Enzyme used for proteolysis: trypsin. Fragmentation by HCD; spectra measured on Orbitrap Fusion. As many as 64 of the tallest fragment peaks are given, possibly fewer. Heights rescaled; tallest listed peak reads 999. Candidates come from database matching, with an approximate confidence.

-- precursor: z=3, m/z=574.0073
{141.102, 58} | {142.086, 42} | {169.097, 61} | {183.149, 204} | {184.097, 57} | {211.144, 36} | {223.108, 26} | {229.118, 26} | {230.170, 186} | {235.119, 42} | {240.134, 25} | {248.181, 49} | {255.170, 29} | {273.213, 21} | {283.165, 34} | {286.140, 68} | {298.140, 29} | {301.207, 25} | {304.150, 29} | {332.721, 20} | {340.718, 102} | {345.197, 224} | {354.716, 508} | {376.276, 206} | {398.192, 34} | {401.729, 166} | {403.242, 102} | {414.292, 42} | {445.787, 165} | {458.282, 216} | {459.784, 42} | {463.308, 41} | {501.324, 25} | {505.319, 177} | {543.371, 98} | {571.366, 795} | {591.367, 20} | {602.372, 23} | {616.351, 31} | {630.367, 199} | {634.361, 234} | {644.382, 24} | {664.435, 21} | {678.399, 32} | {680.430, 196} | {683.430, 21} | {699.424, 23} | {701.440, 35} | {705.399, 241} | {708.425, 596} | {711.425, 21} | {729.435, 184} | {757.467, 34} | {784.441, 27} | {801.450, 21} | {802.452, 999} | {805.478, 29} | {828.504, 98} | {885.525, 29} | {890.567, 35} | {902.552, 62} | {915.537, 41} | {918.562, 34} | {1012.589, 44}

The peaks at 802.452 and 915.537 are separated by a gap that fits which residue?
Gap of 113.085 observed, consistent with residue mass 113.084 for leucine or isoleucine (L/I).

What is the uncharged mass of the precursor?
1719.000 Da; that is (m/z − 1.00728) times 3.

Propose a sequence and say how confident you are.
(+229.16)-DLLHPLPAEEK(+229.16) (prob. 0.99)

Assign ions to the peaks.
internal PA-CO (141.102) | internal PA (169.097) | internal PL-CO (183.149) | internal PL (211.144) | whole tag (230.170) | internal HP (235.119) | internal PAE (298.140) | b1 (345.197) | b4 2+ (354.716) | y1 (376.276) | y5 2+ (401.729) | b5 2+ (403.242) | b2 (458.282) | b6 2+ (459.784) | y2 (505.319) | a3 (543.371) | b3 (571.366) | y3-H2O (616.351) | y3 (634.361) | a4 (680.430) | y4 (705.399) | b4 (708.425) | y5-H2O (784.441) | y5 (802.452) | b5 (805.478) | a6 (890.567) | y6 (915.537) | b6 (918.562) | y7 (1012.589)

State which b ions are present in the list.
b1, b2, b3, b4, b5 and b6.

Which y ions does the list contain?
y1, y2, y3, y4, y5, y6 and y7.

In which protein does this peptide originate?
40S ribosomal protein S27 (RpS27, Q9VBU9), residues 6 to 16.

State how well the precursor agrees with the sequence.
Computed m/z 574.0064, giving +1.6 ppm error.